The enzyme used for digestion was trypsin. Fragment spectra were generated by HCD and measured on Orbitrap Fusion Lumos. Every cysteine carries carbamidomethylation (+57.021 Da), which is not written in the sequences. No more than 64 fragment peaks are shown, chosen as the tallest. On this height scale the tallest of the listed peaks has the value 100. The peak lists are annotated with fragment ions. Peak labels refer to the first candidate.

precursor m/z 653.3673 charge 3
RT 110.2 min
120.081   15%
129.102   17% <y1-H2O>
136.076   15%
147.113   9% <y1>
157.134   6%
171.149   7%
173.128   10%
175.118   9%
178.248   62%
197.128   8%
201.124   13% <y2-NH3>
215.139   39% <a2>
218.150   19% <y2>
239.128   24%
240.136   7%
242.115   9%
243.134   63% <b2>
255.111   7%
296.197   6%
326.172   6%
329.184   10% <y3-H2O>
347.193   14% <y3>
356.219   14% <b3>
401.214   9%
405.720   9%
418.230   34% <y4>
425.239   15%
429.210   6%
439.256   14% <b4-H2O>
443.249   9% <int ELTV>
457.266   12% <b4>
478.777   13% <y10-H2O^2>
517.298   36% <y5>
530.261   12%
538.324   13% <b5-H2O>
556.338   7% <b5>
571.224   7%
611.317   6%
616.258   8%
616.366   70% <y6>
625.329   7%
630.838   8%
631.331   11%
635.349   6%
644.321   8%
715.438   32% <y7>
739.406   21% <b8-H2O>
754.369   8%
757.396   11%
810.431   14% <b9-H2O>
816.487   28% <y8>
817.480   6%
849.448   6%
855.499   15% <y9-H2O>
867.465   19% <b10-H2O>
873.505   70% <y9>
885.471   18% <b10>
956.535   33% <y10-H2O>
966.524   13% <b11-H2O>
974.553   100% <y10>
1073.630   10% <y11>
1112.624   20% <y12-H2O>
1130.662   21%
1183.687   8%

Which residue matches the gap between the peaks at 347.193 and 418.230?
Peak-to-peak difference 71.037; matches alanine (A), residue mass 71.037.

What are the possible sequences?
IELTVGGSAGVTGTVVVAEAK [very high]

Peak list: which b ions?
b2, b3, b4, b5 and b10.

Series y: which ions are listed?
y1, y2, y3, y4, y5, y6, y7, y8, y9, y10 and y11.

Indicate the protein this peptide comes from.
Copper amine oxidase-like protein (Moth_2343, Q2RG10), residues 435 to 455.

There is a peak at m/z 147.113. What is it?
m/z 147.113 is y1: the last residue (K), charge 1+.